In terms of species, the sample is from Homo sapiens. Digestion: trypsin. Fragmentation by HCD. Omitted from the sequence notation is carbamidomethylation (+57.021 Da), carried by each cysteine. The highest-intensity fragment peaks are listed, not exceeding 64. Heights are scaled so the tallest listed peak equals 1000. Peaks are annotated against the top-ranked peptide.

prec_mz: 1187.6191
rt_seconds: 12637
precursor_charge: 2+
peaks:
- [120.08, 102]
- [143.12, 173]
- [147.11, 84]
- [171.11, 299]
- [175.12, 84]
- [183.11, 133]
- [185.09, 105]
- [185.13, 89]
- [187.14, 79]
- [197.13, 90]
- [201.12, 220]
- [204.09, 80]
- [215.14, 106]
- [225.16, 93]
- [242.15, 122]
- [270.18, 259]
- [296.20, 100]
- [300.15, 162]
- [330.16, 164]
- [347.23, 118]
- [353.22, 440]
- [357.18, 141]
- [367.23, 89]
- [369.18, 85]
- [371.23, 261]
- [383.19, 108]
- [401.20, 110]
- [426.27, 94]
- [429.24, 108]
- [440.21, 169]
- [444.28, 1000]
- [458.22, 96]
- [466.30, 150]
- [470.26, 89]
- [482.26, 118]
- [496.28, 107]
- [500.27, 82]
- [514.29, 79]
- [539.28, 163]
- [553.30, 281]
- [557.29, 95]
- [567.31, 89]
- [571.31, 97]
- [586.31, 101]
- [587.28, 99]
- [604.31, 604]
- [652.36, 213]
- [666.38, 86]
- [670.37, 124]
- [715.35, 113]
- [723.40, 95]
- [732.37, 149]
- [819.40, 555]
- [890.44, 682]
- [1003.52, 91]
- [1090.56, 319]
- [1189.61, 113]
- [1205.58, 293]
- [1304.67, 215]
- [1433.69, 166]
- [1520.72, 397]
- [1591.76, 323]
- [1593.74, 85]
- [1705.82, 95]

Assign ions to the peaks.
147.11 is y1, 347.23 is y3, 444.28 is y4, 604.31 is y5, 732.37 is y6, 819.40 is y7, 890.44 is y8, 1003.52 is y9, 1090.56 is y10, 1205.58 is y11, 1433.69 is y13, 1520.72 is y14, 1591.76 is y15, 171.11 is b2, 270.18 is b3, 371.23 is b4, 670.37 is b7, 426.27 is y4-H2O, 587.28 is y5-NH3, 715.35 is y6-NH3, 353.22 is b4-H2O, 466.30 is b5-H2O, 652.36 is b7-H2O, 143.12 is a2, 183.11 is internal VT-H2O, 185.09 is internal PS, 185.13 is internal AL, 187.14 is internal TI-CO, 197.13 is internal TI-H2O, 201.12 is internal VT, 215.14 is internal TI, 300.15 is internal IDA, 330.16 is internal TID, 401.20 is internal TIDA

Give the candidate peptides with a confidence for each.
GIVTIDALASEVDSIASQCPSLK (confident, 99%)